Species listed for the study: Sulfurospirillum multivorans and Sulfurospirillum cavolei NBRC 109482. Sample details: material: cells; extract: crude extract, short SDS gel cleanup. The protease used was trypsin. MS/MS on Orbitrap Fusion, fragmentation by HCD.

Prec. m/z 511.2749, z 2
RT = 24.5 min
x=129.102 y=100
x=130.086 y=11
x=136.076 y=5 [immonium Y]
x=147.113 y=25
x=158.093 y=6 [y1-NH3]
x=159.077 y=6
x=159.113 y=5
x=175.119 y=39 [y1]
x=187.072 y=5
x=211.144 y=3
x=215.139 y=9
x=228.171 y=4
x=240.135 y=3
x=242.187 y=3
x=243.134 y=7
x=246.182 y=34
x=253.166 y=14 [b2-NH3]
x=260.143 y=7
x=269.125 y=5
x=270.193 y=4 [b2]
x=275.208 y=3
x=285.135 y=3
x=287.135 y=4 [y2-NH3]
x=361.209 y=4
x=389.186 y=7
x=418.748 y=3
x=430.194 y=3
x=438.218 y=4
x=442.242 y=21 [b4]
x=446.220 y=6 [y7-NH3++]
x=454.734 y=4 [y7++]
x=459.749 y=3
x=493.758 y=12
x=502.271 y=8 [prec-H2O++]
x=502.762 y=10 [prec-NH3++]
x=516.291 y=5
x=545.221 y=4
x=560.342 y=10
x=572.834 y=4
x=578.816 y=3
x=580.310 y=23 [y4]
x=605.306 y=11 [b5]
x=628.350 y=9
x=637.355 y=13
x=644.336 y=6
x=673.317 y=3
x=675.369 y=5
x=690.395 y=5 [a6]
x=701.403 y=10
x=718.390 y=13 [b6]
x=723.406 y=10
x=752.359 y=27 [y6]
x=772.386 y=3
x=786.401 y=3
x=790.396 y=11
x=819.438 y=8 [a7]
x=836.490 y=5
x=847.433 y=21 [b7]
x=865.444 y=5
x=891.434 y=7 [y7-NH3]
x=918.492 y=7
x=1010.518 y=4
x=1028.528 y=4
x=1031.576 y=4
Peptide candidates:
#1 LRGDYLER (0.99)
Mods: none
Elemental formula: C44H72N14O14
Theoretical neutral mass: 1020.5352 Da
Precursor error: +0.0 ppm
Cleavages seen: 6 of 7
Source protein: DNA-directed RNA polymerase subunit beta' (rpoC, A0AA86AKX5)
Protein positions: 1092-1099
Species: Sulfurospirillum multivorans